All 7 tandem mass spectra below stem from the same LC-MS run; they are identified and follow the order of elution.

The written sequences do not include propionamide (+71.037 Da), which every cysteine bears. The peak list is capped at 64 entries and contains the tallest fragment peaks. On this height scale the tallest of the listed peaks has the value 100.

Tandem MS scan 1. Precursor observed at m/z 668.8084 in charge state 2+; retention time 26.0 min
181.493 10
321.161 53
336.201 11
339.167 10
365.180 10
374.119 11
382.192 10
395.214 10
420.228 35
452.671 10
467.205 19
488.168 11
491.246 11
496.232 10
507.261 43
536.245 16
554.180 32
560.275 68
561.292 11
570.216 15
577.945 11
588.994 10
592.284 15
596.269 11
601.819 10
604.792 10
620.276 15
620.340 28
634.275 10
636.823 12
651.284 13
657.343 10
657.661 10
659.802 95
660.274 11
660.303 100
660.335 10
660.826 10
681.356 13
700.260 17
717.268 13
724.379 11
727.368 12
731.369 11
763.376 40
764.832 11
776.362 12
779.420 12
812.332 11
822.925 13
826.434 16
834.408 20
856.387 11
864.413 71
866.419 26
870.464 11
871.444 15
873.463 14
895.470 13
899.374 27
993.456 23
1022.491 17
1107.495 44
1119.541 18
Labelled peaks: y2 +CK (321.161), y3 +V (420.228), y4 +S (507.261), y5 +L (620.340), y7 +DE (864.413), y8 +E (993.456), y9 +N (1107.495), b6 (717.268), y6-H2O (731.369), y10-NH3++ (596.269), b5-H2O (570.216), b7-H2O (812.332), b8-H2O (899.374), parent-H2O++ (659.802), parent-NH3++ (660.303), EDE internal (374.119)
Proposed peptide: QTNEDELSVCK
Reliability: high, 99%
Modified residues: only the fixed ones
Intensity explained: 45%
Stretches of unproven order: Q1-T2, D5-E6, C10-K11

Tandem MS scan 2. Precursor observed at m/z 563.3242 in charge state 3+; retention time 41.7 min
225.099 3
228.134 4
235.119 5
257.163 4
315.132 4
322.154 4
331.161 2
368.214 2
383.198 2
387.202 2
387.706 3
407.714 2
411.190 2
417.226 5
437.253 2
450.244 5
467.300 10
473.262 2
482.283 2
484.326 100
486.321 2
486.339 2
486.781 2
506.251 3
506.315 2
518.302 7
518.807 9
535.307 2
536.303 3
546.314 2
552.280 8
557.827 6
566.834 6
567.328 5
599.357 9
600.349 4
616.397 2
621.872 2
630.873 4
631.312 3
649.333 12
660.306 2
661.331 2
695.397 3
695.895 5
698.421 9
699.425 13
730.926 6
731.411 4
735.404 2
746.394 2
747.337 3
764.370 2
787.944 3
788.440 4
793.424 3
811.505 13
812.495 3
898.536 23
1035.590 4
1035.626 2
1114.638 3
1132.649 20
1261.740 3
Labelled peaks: y4 (484.326), y5 +D (599.357), y6 +V (698.421), y7 +I (811.505), y8 +S (898.536), y9 +H (1035.590), y9++ (518.302), y10 +P (1132.649), y10++ (566.834), y11++ +K (630.873), y12++ +E (695.397), y14++ +NA (787.944), b2 +LN (228.134), y2-NH3 (257.163), y4-NH3 (467.300), y10-H2O (1114.638), y10-H2O++ (557.827), y11-H2O++ (621.872), b4-NH3 (411.190), b7-NH3++ (387.202), b10-H2O++ (536.303), HS internal (225.099), PH internal (235.119), NAE internal (315.132), PHS internal (322.154), HSIV internal (437.253), KPHS internal (450.244), PHSIVD internal (649.333), y9++ isotope (518.807), y12++ isotope (695.895), y14++ isotope (788.440)
Proposed peptide: LNAEKPHSIVDPLVR
Reliability: high, 99%
Modified residues: none
Intensity explained: 74%
Stretches of unproven order: P12-R15

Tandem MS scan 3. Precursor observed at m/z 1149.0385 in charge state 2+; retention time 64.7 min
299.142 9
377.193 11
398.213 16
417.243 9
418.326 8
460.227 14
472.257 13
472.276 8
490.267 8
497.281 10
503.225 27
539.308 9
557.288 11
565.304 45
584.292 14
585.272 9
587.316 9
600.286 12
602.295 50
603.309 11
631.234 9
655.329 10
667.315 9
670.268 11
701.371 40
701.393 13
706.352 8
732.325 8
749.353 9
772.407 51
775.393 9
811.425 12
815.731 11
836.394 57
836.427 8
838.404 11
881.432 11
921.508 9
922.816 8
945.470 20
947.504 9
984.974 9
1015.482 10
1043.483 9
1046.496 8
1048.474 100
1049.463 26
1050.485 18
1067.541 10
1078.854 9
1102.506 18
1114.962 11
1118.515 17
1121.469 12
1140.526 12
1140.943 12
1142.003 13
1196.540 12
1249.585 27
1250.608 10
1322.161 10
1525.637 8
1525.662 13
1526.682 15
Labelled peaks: y5 (565.304), y7 +PC (836.394), y9 +PD (1048.474), y14 (1525.662), b4 (503.225), b5 +V (602.295), b6 +V (701.371), b7 +A (772.407), b11 (1102.506), b12 +F (1249.585), b5-H2O (584.292), b5-NH3 (585.272), b8-H2O (811.425), parent-NH3++ (1140.526), CVVV internal (472.257)
Proposed peptide: TQCVVVAGSDAFPDPCPGTYK
Reliability: fairly high, 90%
Modified residues: only the fixed ones
Intensity explained: 48%
Stretches of unproven order: T1-V4, G8-A11, P13-D14, P15-C16, P17-K21

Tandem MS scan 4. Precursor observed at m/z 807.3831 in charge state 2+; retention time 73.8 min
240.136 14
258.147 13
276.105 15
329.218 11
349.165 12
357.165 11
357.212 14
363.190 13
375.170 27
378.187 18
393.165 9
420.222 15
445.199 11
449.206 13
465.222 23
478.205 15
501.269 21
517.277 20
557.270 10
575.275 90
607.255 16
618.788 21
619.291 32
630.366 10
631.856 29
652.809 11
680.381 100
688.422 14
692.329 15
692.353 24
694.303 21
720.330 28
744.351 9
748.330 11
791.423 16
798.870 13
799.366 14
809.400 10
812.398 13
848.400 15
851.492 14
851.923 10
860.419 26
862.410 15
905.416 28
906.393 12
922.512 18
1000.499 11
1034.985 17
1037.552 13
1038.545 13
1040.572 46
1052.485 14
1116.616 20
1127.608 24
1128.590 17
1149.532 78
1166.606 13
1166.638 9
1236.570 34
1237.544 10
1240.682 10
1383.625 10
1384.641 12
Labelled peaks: y2 +CR (349.165), y3 +E (478.205), y4 +E (607.255), y5 +I (720.330), y6 +Q (848.400), y7 +G (905.416), y8 +F (1052.485), y9 +P (1149.532), y9++ (575.275), y10 +S (1236.570), y10++ (618.788), y11 +F (1383.625), y11++ (692.329), b3 +VMF (378.187), b4 +S (465.222), parent-NH3++ (798.870), y10++ isotope (619.291), parent-NH3++ isotope (799.366)
Proposed peptide: VMFSPFGQIEECR
Reliability: high, 99%
Modified residues: only the fixed ones
Intensity explained: 37%
Stretches of unproven order: V1-M2, C12-R13

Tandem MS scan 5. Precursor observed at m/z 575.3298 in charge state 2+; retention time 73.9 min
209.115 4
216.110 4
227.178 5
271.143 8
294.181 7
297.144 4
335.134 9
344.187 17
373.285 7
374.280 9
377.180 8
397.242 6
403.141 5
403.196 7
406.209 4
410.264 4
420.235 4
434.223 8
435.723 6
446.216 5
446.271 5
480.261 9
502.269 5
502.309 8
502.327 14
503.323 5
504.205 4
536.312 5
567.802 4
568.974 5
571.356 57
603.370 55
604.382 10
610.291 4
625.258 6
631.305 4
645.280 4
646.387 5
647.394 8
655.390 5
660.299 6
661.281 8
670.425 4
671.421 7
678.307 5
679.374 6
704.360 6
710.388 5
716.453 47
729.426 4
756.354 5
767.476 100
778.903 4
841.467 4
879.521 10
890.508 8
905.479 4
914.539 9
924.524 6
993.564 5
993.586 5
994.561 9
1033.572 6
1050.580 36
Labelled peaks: y3 +LLK (373.285), y4 +E (502.327), y5 +T (603.370), y6 +L (716.453), y7 +Y (879.521), y8 +N (993.564), y9 +G (1050.580), b3 +VGN (271.143), y9-NH3 (1033.572), b6-NH3 (631.305), GNY internal (335.134)
Proposed peptide: VGNYLTELLK
Reliability: high, 99%
Modified residues: none
Intensity explained: 30%
Stretches of unproven order: L8-K10

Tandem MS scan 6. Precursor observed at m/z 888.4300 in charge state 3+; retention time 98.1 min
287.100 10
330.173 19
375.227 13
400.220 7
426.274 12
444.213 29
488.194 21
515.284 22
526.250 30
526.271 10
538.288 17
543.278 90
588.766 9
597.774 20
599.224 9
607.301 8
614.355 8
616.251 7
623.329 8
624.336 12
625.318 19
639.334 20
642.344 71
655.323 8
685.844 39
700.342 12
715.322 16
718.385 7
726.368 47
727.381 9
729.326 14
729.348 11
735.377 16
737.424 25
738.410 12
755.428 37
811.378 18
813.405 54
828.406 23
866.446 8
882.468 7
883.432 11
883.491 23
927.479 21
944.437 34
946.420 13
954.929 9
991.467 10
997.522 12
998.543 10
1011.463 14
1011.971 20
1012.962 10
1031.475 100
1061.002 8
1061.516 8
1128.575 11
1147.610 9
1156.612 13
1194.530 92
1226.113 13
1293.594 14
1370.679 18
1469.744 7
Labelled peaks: y3 +IDK (375.227), y4 +Y (538.288), y5 +T (639.334), y6 +S (726.368), y7 +S (813.405), y8 +M (944.437), y9 +S (1031.475), y10 +Y (1194.530), y10++ (597.774), y11 +V (1293.594), y16++ (954.929), y17++ +L (1011.463), y18++ +V (1061.002), b3 +SEL (330.173), b4 +N (444.213), b5 +V (543.278), b6 +V (642.344), b7 +L (755.428), b8 +Q (883.491), b9 +N (997.522), b10 +M (1128.575), b12 +NQ (1370.679), b13 +V (1469.744), y10-H2O++ (588.766), y16-NH3++ (946.420), b5-NH3 (526.250), b6-H2O (624.336), b6-NH3 (625.318), b7-H2O (737.424), b7-NH3 (738.410), b8-NH3 (866.446), a5 (515.284), a6 (614.355), LNVV internal (426.274), QNMN internal (488.194), y17++ isotope (1011.971)
Proposed peptide: SELNVVLQNMNQVYSMSSTYIDK
Reliability: high, 99%
Modified residues: none
Intensity explained: 74%
Stretches of unproven order: S1-L3, N11-Q12, I21-K23

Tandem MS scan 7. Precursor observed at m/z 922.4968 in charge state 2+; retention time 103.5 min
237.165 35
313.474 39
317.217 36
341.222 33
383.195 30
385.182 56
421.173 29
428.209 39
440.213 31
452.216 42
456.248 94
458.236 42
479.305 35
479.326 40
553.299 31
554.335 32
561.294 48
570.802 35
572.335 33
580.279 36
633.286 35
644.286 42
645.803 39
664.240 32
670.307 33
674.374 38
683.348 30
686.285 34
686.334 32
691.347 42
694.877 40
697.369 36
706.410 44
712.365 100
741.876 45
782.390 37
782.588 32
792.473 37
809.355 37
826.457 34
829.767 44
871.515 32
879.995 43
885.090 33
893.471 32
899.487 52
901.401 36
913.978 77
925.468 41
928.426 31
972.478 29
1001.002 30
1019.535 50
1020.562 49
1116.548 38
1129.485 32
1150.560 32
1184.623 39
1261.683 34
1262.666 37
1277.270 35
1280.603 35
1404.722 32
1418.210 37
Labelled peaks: y3 +LGK (317.217), y5 +DE (561.294), y6 +I (674.374), y9 +MTI (1019.535), y12++ +QQI (694.877), b4 (456.248), b6 +QQ (712.365), parent-NH3++ (913.978)
Proposed peptide: VDLQQQIMTIIDELGK
Reliability: fairly high, 90%
Modified residues: none
Intensity explained: 19%
Stretches of unproven order: V1-Q4, M8-I10, D12-E13, L14-K16

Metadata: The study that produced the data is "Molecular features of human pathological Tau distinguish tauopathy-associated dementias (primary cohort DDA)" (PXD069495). Sampled organism(s): Homo sapiens. Recorded for this sample: material: cerebral cortex; clinical group: Alzheimer disease; extract: sarkosyl-insoluble fraction. Proteins were subjected to digestion with trypsin. For these measurements the instrument was timsTOF Pro.